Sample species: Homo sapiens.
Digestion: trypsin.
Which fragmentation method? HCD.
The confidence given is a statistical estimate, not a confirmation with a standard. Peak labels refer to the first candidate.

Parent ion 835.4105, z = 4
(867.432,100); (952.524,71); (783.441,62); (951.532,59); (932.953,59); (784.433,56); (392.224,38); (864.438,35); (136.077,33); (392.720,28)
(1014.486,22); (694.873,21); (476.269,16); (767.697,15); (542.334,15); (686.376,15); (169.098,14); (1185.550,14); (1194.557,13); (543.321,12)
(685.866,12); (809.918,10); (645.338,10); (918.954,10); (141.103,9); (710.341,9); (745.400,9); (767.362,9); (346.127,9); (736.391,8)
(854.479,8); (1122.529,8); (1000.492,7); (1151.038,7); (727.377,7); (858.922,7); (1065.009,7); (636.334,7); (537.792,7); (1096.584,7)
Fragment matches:
y5: 542.334
y8: 783.441
y8^2: 392.224
y9: 854.479
y10: 951.532
y10^2: 476.269
b7: 727.377
b8: 864.438
b10^2: 537.792
b12^2: 645.338
b13^2: 694.873
b14^2: 745.400
b15^2: 809.918
b16^2: 867.432
b17^2: 932.953
b18^2: 1014.486
b19^2: 1065.009
b19^3: 710.341
b20^2: 1122.529
b21^2: 1151.038
b21^3: 767.697
b22^2: 1194.557
b12-H2O^2: 636.334
b13-H2O^2: 685.866
b14-H2O^2: 736.391
b16-NH3^2: 858.922
b22-H2O^2: 1185.550
internal-PA-CO: 141.103
internal-PA: 169.098
internal-TED: 346.127
imm Y: 136.077
Match: SRPEAVSHPLNTVTEDMYTN(+0.98)GSPAPGSPAQVK
Certainty: 99%
Molecular formula: C142H224N40O51S; Calculated mass: 3337.5885 Da; Mass error: +7.3 ppm; Share of listed intensity explained: 75%; From protein: 55 kDa erythrocyte membrane protein (MPP1, Q00013); Residues: 31-62; Measured neutral mass: 3337.613 Da